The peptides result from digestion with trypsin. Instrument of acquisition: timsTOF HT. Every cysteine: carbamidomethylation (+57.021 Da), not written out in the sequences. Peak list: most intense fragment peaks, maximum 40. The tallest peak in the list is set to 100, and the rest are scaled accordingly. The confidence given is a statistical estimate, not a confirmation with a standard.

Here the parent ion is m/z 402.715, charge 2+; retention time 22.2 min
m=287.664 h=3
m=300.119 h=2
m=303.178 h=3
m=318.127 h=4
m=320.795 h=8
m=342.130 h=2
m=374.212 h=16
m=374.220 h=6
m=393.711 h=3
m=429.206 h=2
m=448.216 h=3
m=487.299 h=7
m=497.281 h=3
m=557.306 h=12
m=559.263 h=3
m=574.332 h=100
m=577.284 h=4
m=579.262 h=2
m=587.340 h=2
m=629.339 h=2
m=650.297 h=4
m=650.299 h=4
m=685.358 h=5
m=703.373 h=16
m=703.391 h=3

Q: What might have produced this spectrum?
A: TESLAQR (prob. 0.99)

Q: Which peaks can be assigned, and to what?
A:
* 574.332 = y5
* 703.373 = y6
* 374.212 = y3
* 557.306 = y5-NH3
* 487.299 = y4
* 685.358 = y6-H2O
* 318.127 = b3
* 303.178 = y2
* 393.711 = prec-H2O++
* 287.664 = y5++
* 300.119 = b3-H2O

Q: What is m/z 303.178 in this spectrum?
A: m/z 303.178 is y2: the last 2 residues (QR), charge 1+.

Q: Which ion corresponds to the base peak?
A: The peak at m/z 574.332 comes from y5, that is, the last 5 residues (SLAQR), charge 1+.

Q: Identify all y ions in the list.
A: y2, y3, y4, y5 and y6.

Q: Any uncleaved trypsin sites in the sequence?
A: None were missed.